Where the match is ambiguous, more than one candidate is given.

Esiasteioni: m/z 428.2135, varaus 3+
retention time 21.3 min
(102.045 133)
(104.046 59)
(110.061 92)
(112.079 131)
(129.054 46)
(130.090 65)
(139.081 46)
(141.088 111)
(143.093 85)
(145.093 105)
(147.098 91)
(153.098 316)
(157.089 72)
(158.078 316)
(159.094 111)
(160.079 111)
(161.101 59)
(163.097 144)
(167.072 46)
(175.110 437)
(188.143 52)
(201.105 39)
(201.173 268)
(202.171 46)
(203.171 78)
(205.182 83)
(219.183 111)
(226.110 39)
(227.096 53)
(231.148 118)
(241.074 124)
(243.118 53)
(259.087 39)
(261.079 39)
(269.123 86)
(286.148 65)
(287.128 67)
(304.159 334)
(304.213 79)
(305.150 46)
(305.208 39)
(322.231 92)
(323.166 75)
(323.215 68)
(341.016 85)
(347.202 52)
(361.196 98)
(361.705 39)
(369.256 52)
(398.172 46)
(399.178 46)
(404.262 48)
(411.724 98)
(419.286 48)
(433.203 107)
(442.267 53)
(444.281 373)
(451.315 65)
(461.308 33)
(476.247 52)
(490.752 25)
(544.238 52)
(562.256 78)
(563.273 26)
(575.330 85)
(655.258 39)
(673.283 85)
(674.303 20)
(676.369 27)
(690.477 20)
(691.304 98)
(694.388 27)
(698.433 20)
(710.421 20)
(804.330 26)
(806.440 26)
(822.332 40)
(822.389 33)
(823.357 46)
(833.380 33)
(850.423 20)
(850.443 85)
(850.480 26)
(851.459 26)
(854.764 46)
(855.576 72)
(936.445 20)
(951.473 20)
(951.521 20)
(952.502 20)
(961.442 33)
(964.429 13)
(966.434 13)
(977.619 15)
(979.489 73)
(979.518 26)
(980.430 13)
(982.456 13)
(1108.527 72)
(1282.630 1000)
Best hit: (itraq8)-RMEEEER
Probability: 90%
Modifications: an iTRAQ 8-plex tag on the N-terminus; Formula: C44[13C]7H87N16[15N]O19S; Calculated monoisotopic mass: 1281.6290 Da; Order not fixed by the main ion series: M2-E3
Ion assignments:
| m/z | ion |
|---|---|
| 304.16 | y2 |
| 433.20 | y3 |
| 562.26 | y4 |
| 822.33 | y6 |
| 461.31 | b1 |
| 361.20 | b3++ |
| 850.44 | b4 |
| 979.49 | b5 |
| 1108.53 | b6 |
| 286.15 | y2-H2O |
| 544.24 | y4-H2O |
| 673.28 | y5-H2O |
| 804.33 | y6-H2O |
| 575.33 | b2-NH3 |

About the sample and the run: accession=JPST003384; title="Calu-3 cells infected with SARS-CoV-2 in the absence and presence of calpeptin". Origin (species): Homo sapiens. The proteins had been digested by trypsin. Instrument: TripleTOF 5600.